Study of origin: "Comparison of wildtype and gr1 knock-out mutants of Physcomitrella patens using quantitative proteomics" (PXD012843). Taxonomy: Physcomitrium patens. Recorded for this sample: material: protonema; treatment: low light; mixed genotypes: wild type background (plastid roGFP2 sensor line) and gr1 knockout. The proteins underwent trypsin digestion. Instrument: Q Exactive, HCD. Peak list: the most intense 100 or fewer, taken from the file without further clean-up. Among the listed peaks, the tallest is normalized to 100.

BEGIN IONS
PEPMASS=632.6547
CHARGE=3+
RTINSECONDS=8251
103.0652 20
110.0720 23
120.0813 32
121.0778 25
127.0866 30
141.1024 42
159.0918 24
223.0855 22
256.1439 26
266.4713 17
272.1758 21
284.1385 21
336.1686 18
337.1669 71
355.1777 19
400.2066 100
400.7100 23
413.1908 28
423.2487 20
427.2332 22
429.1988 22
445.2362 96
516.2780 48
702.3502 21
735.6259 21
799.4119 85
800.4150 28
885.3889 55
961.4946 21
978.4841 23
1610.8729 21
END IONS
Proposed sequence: FQHPDPYIVPWAPGGSK
Probability correct: 90%
Modified residues: none | Chemical formula: C91H126N22O23 | Cleavages seen: 6 of 16 | From protein: NADH dehydrogenase [ubiquinone] 1 beta subcomplex subunit 9 (LOC112283487, A0A2K1KGA9) | Protein positions: 75-91 | Measured neutral mass: 1894.942 Da
Peak labels: 445.2362 y5, 516.2780 y6, 702.3502 y7, 799.4119 y8, 400.2066 y8++, 413.1908 b3, 885.3889 b7, 427.2332 y5-H2O, 256.1439 PW-CO internal, 284.1385 PW internal, 355.1777 PWA internal, 110.0720 imm H, 120.0813 imm F, 159.0918 imm W, 400.7100 y8++ M+1, 800.4150 y8 M+1